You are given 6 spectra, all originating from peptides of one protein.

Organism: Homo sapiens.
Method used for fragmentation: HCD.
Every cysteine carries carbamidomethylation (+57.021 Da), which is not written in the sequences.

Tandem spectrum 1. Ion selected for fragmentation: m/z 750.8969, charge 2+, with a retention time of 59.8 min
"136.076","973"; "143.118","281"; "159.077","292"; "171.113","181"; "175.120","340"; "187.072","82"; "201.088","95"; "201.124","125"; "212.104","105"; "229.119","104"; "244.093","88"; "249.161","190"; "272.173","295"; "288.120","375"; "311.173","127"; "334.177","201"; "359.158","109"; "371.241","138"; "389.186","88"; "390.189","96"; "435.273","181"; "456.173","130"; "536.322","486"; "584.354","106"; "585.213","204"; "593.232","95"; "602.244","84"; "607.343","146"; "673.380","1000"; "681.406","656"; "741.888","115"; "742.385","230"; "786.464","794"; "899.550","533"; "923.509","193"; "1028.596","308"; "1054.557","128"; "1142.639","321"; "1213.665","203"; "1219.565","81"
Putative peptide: TGEANELLHTFLR
How sure: 99%
Explained peaks:
  175.120 y1
  435.273 y3
  536.322 y4
  673.380 y5
  786.464 y6
  899.550 y7
  1028.596 y8
  1142.639 y9
  1213.665 y10
  607.343 y10 2+
  159.077 b2
  288.120 b3
  359.158 b4
  602.244 b6
  456.173 b5-NH3
  585.213 b6-NH3
  741.888 precursor-H2O 2+
  742.385 precursor-NH3 2+
  187.072 internal GE
  201.088 internal EA
  244.093 internal NE

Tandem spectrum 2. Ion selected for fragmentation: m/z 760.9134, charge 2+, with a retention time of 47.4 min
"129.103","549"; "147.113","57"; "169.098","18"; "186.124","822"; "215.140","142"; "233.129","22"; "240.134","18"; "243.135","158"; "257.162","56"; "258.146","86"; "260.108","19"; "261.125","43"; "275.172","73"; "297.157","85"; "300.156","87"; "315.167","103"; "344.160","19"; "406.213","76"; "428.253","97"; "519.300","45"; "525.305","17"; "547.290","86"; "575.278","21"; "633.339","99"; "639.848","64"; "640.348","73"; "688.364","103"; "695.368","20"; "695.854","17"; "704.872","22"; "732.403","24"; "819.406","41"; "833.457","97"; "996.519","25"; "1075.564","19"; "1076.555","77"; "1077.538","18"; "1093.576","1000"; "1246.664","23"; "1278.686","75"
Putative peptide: IEGKPYTVNLMQK
How sure: 99%
Explained peaks:
  147.113 y1
  275.172 y2
  406.213 y3
  519.300 y4
  633.339 y5
  732.403 y6
  833.457 y7
  996.519 y8
  1093.576 y9
  547.290 y9 2+
  1278.686 y11
  639.848 y11 2+
  243.135 b2
  300.156 b3
  428.253 b4
  525.305 b5
  688.364 b6
  1246.664 b11
  129.103 y1-H2O
  257.162 y2-H2O
  258.146 y2-NH3
  1075.564 y9-H2O
  1076.555 y9-NH3
  695.368 y12-H2O 2+
  695.854 y12-NH3 2+
  215.140 a2
  186.124 internal GK
  233.129 internal PY-CO
  260.108 internal MQ
  261.125 internal PY
  297.157 internal EGK-H2O
  315.167 internal EGK
  640.348 y11 2+ isotope

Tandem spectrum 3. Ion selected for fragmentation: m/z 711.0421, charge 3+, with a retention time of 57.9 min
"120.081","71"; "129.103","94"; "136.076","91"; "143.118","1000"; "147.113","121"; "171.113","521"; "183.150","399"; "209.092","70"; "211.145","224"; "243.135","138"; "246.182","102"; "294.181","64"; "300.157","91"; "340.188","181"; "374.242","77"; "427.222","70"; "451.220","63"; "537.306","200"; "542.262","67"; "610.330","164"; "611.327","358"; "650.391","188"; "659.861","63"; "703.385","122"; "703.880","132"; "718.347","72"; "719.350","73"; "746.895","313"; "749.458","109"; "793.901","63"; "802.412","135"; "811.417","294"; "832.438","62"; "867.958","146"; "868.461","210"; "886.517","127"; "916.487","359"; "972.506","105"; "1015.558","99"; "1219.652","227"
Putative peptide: GIEPLESSVGFEHVIYQVK
How sure: 99%
Explained peaks:
  147.113 y1
  246.182 y2
  374.242 y3
  537.306 y4
  650.391 y5
  749.458 y6
  886.517 y7
  1015.558 y8
  1219.652 y10
  610.330 y10 2+
  659.861 y11 2+
  703.385 y12 2+
  746.895 y13 2+
  811.417 y14 2+
  867.958 y15 2+
  916.487 y16 2+
  611.327 y16 3+
  171.113 b2
  300.157 b3
  129.103 y1-H2O
  802.412 y14-H2O 2+
  143.118 a2
  183.150 internal PL-CO
  211.145 internal PL
  243.135 internal IE
  340.188 internal IEP
  427.222 internal PLES
  120.081 Imm-F
  136.076 Imm-Y
  868.461 y15 2+ isotope

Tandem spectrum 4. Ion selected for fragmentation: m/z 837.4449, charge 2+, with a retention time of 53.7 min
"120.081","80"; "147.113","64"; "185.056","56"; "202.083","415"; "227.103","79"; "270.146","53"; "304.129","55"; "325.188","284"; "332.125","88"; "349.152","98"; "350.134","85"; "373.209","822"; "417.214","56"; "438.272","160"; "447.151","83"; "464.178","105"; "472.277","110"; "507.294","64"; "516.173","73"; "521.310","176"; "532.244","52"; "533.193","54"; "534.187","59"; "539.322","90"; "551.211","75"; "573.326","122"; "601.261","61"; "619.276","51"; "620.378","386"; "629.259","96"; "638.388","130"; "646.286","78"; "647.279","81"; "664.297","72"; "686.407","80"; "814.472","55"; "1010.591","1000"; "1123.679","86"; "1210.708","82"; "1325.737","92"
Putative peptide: SNFDSLPVQITVPEK
How sure: 99%
Explained peaks:
  147.113 y1
  373.209 y3
  472.277 y4
  573.326 y5
  686.407 y6
  814.472 y7
  1010.591 y9
  1123.679 y10
  1210.708 y11
  1325.737 y12
  202.083 b2
  349.152 b3
  464.178 b4
  551.211 b5
  664.297 b6
  185.056 b2-NH3
  332.125 b3-NH3
  447.151 b4-NH3
  534.187 b5-NH3
  646.286 b6-H2O
  227.103 internal PE
  325.188 internal PVQ
  350.134 internal FDS
  438.272 internal LPVQ
  539.322 internal PVQIT
  638.388 internal PVQITV
  120.081 Imm-F

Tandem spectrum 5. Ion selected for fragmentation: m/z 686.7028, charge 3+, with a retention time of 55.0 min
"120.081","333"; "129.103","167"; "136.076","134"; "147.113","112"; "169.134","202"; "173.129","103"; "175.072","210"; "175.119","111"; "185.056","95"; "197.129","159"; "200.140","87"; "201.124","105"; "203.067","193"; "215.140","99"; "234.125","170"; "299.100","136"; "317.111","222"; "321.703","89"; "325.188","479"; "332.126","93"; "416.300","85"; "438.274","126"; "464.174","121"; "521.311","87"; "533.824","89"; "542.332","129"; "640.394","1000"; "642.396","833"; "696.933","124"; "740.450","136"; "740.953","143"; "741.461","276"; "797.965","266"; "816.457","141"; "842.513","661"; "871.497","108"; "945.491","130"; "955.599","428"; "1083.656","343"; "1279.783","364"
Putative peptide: DSNFDSLPVQITVPEKIR
How sure: 99%
Explained peaks:
  175.119 y1
  416.300 y3
  642.396 y5
  321.703 y5 2+
  741.461 y6
  842.513 y7
  955.599 y8
  1083.656 y9
  542.332 y9 2+
  1279.783 y11
  640.394 y11 2+
  696.933 y12 2+
  740.450 y13 2+
  797.965 y14 2+
  871.497 y15 2+
  203.067 b2
  317.111 b3
  200.140 y3-NH3 2+
  533.824 y9-NH3 2+
  185.056 b2-H2O
  299.100 b3-H2O
  175.072 a2
  169.134 internal PV-CO
  173.129 internal SL-CO
  197.129 internal PV
  201.124 internal SL
  215.140 internal IT
  325.188 internal PVQ
  438.274 internal LPVQ
  120.081 Imm-F
  740.953 y13 2+ isotope

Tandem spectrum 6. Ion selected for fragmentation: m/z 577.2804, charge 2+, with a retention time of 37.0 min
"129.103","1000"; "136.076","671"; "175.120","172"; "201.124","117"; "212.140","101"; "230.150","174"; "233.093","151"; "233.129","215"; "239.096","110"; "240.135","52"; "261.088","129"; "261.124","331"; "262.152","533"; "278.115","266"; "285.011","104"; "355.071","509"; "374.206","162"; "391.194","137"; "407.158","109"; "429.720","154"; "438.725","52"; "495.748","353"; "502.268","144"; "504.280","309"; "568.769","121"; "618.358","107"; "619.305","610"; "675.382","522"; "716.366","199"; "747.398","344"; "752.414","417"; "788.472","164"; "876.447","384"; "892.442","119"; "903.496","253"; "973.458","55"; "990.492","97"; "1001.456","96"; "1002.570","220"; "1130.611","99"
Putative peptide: YNEKDIESR
How sure: 99%
Explained peaks:
  175.120 y1
  262.152 y2
  391.194 y3
  504.280 y4
  619.305 y5
  747.398 y6
  374.206 y6 2+
  876.447 y7
  438.725 y7 2+
  990.492 y8
  495.748 y8 2+
  278.115 b2
  407.158 b3
  429.720 y7-H2O 2+
  973.458 y8-NH3
  261.088 b2-NH3
  568.769 precursor-NH3 2+
  136.076 Imm-Y

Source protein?
Disintegrin and metalloproteinase domain-containing protein 2 (ADAM2, Q99965).

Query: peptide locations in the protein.
DSNFDSLPVQITVPEKIR (17-34), SNFDSLPVQITVPEK (18-32), IEGKPYTVNLMQK (51-63), GIEPLESSVGFEHVIYQVK (126-144), YNEKDIESR (153-161), TGEANELLHTFLR (240-252).

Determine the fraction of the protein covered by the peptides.
The coverage comes to 72 of 735 residues, or 10%.